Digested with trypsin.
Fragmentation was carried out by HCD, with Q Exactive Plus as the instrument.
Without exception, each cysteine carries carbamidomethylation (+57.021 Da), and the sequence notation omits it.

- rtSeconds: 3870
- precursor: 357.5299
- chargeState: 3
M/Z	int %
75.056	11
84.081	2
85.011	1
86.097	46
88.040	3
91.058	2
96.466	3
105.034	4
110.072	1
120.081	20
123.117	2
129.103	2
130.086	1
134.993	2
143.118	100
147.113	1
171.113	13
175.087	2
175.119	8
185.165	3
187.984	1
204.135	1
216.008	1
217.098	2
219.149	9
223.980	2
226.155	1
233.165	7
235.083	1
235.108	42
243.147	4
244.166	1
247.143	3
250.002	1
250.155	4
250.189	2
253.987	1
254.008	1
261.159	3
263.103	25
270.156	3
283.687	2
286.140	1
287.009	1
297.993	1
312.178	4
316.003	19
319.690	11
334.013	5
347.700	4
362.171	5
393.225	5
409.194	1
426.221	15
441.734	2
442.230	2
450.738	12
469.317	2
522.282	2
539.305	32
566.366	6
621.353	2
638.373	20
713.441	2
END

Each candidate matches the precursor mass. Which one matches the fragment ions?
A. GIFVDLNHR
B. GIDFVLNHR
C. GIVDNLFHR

B

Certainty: 99%
Matched peaks: [(86.097, "Imm-L/I"), (88.040, "Imm-D"), (110.072, "Imm-H"), (120.081, "Imm-F"), (143.118, "a2"), (171.113, "b2"), (175.119, "y1"), (219.149, "internal-FV-CO"), (235.108, "internal-DF-CO"), (247.143, "internal-FV"), (263.103, "internal-DF"), (270.156, "y4^2"), (286.140, "b3"), (312.178, "y2"), (319.690, "y5^2"), (362.171, "internal-DFV"), (393.225, "y6^2"), (409.194, "y3-NH3"), (426.221, "y3"), (441.734, "y7-H2O^2"), (450.738, "y7^2"), (522.282, "y4-NH3"), (539.305, "y4"), (621.353, "y5-NH3"), (638.373, "y5")]